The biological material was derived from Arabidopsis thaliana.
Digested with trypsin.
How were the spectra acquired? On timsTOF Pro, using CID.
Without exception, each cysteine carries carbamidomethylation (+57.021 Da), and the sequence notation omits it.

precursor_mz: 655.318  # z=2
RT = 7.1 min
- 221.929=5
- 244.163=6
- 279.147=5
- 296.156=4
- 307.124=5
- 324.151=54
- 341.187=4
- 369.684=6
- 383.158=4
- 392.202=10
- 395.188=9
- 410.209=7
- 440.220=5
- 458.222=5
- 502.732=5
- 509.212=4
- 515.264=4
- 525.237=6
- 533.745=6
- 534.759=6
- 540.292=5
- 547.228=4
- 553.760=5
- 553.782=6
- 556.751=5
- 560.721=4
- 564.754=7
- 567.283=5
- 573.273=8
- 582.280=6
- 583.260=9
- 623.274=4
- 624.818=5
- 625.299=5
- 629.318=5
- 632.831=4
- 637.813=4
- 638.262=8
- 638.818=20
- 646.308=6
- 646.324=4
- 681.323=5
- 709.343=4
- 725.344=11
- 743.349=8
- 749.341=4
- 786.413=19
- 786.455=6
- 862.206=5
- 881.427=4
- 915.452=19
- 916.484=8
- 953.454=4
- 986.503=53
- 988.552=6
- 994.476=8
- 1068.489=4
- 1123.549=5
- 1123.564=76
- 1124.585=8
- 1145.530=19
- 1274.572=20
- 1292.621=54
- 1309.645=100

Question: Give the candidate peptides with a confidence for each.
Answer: WHAENAKDNPK (0.99)

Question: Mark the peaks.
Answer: 324.15 b2, 986.50 y9, 915.45 y8, 786.41 y7, 1145.53 b10-H2O, 395.19 b3, 638.26 b5, 646.31 prec-H2O^2, 533.75 b9^2, 244.16 y2, 553.76 y10-NH3^2, 458.22 y8^2, 1123.55 y10, 296.16 a2, 341.19 y3-NH3